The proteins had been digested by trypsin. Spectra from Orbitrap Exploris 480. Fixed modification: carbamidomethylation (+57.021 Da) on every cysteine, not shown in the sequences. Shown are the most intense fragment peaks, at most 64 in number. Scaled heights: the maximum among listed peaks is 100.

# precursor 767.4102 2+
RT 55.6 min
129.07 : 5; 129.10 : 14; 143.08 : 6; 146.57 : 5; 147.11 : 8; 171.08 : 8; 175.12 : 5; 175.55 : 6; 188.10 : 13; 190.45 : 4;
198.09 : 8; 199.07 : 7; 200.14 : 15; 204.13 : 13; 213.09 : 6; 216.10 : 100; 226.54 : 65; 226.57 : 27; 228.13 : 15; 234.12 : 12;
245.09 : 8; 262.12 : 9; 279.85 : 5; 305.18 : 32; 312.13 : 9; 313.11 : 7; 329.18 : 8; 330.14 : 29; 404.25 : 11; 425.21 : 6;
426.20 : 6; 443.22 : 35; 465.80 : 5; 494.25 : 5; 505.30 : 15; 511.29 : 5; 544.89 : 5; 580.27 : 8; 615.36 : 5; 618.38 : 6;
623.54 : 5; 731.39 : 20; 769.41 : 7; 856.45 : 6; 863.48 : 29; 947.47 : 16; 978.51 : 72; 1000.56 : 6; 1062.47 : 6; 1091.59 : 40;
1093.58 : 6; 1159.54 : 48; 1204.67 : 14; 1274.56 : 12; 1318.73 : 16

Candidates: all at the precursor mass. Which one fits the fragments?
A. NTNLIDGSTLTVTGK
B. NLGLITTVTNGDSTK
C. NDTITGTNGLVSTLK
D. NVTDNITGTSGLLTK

A fits best. Counting the matched b and y ions gives 14 for A, 2 for B, 1 for C and 2 for D.

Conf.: 99%
Fragment matches: 129.10 (y1-H2O), 147.11 (y1), 188.10 (a2), 198.09 (b2-H2O), 199.07 (b2-NH3), 200.14 (internal NL-CO), 204.13 (y2), 216.10 (b2), 228.13 (internal NL), 305.18 (y3), 312.13 (b3-H2O), 313.11 (b3-NH3), 329.18 (internal TNL), 330.14 (b3), 404.25 (y4), 425.21 (b4-H2O), 426.20 (b4-NH3), 443.22 (b4), 505.30 (y5), 618.38 (y6), 863.48 (y9), 978.51 (y10), 1091.59 (y11), 1204.67 (y12), 1318.73 (y13)